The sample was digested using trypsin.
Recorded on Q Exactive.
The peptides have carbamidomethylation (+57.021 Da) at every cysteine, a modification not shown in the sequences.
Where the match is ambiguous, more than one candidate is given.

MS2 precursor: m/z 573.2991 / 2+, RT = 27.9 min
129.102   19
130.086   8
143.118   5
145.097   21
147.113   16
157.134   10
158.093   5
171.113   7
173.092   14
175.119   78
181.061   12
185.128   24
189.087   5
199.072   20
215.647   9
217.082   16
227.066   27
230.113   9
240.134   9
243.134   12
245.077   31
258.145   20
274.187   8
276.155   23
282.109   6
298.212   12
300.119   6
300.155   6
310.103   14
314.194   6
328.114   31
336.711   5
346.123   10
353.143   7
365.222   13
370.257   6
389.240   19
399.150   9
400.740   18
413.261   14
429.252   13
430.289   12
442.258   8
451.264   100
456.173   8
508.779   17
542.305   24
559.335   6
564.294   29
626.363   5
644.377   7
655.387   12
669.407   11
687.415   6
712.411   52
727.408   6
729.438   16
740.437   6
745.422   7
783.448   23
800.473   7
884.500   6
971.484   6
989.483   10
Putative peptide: EDTAGLEVRR (almost certain, 99%)
PTMs: none | Molecular formula: C46H80N16O18 | Theoretical neutral mass: 1144.5836 Da | Mass error: -0.0 ppm | Intensity explained: 67% | Bonds covered: 8 of 9 | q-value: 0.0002
Marked peaks:
129.102   19 = unassigned
130.086   8 = unassigned
143.118   5 = int(GL-28)
145.097   21 = int(TA-28)
147.113   16 = unassigned
157.134   10 = unassigned
158.093   5 = y1-17
171.113   7 = int(GL)
173.092   14 = int(TA)
175.119   78 = y1
181.061   12 = unassigned
185.128   24 = unassigned
189.087   5 = unassigned
199.072   20 = unassigned
215.647   9 = unassigned
217.082   16 = a2
227.066   27 = b2-18
230.113   9 = int(TAG)
240.134   9 = unassigned
243.134   12 = int(LE)
245.077   31 = b2
258.145   20 = unassigned
274.187   8 = unassigned
276.155   23 = unassigned
282.109   6 = unassigned
298.212   12 = unassigned
300.119   6 = unassigned
300.155   6 = int(GLE)
310.103   14 = unassigned
314.194   6 = y2-17
328.114   31 = b3-18
336.711   5 = y5^2+
346.123   10 = b3
353.143   7 = unassigned
365.222   13 = y6^2+
370.257   6 = unassigned
389.240   19 = unassigned
399.150   9 = b4-18
400.740   18 = y7^2+
413.261   14 = y3-17
429.252   13 = unassigned
430.289   12 = y3
442.258   8 = y8-18^2+
451.264   100 = y8^2+
456.173   8 = b5-18
508.779   17 = y9^2+
542.305   24 = y4-17
559.335   6 = y4
564.294   29 = precursor-18^2+
626.363   5 = unassigned
644.377   7 = unassigned
655.387   12 = y5-17
669.407   11 = unassigned
687.415   6 = unassigned
712.411   52 = y6-17
727.408   6 = unassigned
729.438   16 = y6
740.437   6 = unassigned
745.422   7 = unassigned
783.448   23 = y7-17
800.473   7 = y7
884.500   6 = y8-17
971.484   6 = b9
989.483   10 = unassigned